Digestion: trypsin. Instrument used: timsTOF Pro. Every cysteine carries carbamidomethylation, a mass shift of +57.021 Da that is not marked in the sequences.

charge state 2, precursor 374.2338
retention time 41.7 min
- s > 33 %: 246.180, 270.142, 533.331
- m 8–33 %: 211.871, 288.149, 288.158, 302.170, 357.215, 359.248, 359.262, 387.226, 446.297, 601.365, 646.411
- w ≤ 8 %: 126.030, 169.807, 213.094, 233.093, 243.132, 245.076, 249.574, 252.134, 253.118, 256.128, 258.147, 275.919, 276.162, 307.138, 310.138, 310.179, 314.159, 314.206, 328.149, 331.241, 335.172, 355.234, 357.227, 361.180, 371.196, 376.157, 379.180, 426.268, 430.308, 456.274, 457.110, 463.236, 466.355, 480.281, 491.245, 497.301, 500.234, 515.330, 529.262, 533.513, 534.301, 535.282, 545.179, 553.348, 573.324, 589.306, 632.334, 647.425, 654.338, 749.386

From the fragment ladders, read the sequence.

Charge 2+ and m/z 374.2338 put the neutral mass of the precursor at 746.453 Da.

y series | from C-terminus | start H2O + H+ (19.018):
y2 246.180: +227.162 = possibly K + V
y3 359.262: +113.082 = L/I
y4 446.297: +87.035 = S
y5 533.331: +87.034 = S
y6 646.411: +113.080 = L/I
From: last y ion; to: whole peptide (MH+); difference: 101.05 = T

The b ions, taken from the N-terminus, build up from a proton (1.007):
b(n) 302.170: +301.163 = residues left unassigned
b(n) 601.365: +299.195 = residues left unassigned
How far from the last b ion to MH+ minus water? 128.08 = K

Given the precursor mass, the b ion at 601.365 and the y ion at 246.180 break bonds that are 99.08 apart: V

Matched peptide: TISSLVK. Calculated mass: 746.454 Da. These steps cannot tell L from I.

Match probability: 0.99
Assigned peaks: 246.18 is y2, 302.17 is b3, 359.26 is y3, 371.20 is b4-H2O, 446.30 is y4, 533.33 is y5, 601.37 is b6, 646.41 is y6